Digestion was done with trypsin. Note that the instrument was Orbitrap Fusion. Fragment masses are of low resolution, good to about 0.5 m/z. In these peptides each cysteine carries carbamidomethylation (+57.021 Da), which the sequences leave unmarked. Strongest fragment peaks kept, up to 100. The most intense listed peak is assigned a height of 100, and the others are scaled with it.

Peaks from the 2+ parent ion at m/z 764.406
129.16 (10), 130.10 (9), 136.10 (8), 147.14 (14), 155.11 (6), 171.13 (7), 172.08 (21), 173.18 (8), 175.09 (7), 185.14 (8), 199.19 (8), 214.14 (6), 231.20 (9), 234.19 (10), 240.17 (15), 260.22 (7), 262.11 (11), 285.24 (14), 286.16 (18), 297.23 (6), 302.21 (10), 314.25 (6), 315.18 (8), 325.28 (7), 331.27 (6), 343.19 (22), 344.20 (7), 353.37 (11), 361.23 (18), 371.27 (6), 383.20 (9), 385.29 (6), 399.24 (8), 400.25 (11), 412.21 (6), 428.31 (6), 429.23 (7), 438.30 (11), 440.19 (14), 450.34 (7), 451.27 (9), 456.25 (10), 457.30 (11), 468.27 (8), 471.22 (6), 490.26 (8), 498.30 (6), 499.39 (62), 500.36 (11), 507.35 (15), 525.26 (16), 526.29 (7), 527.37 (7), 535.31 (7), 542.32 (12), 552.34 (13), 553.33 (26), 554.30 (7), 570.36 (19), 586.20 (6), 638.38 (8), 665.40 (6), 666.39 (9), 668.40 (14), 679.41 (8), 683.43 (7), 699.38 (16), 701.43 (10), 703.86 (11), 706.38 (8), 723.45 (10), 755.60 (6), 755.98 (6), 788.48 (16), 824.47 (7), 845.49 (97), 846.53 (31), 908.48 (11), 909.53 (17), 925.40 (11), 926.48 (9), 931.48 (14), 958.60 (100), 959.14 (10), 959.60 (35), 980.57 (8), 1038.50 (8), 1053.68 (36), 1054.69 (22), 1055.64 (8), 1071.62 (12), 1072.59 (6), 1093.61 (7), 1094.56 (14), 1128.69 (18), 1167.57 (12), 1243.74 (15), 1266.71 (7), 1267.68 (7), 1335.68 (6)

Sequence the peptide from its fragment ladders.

Precursor record: m/z 764.406 | charge 2+ | neutral mass 1526.797 Da.

y series, C-terminal residue first, counted from water plus a proton (19.018):
y1 147.14: +128.12 = K/Q
y2 260.22: +113.08 = L/I
y3 331.27: +71.05 = A
y5 499.39: +168.12 = perhaps A + P (order unknown)
y7 701.43: +202.04 = perhaps A + M, or D + S, or T + T (order unknown)
y8 788.48: +87.05 = S
y9 845.49: +57.01 = G
y10 958.60: +113.11 = L/I
y11 1071.62: +113.02 = L/I
y12 1128.69: +57.07 = G
y13 1243.74: +115.05 = D
MH+ exceeds the last y ion by 284.06, corresponding to perhaps F + H, or H + M(+15.99), or K/Q + R (order unknown)

b-ion series, N-terminus onward, starting at 1.007 (a proton):
b2 172.08: +171.07 = perhaps G + N (order unknown)
b3 285.24: +113.16 = L/I
b4 400.25: +115.01 = D
b5 457.30: +57.05 = G
b6 570.36: +113.06 = L/I

Sequence with mass gaps: <171.07>LDGLLGS<202.04><168.12>AL(K/Q). L stands for leucine or isoleucine, which have the same mass.

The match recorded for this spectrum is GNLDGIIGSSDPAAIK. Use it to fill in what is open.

Gap 171.07 -> GN (171.064)
Gap 202.04 -> SD (202.059)
Gap 168.12 -> PA (168.090)
Peptide mass: 1526.794 Da (calculated).

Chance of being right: 99%
Fragment assignments:
  147.14 y1 +K
  260.22 y2 +I
  331.27 y3 +A
  499.39 y5 +PA
  701.43 y7 +SD
  788.48 y8 +S
  845.49 y9 +G
  958.60 y10 +I
  1071.62 y11 +I
  1128.69 y12 +G
  1243.74 y13 +D
  172.08 b2 +GN
  285.24 b3 +L
  400.25 b4 +D
  457.30 b5 +G
  570.36 b6 +I
  129.16 y1-H2O
  314.25 y3-NH3
  385.29 y4-NH3
  1053.68 y11-H2O
  155.11 b2-NH3
  383.20 b4-NH3
  440.19 b5-NH3
  552.34 b6-H2O
  553.33 b6-NH3
  665.40 b7-H2O
  666.39 b7-NH3
  723.45 b8-NH3
  429.23 a5
  542.32 a6
  755.60 prec-H2O++
  500.36 y5 13C
  554.30 b6-NH3 13C
  846.53 y9 13C
  1072.59 y11 13C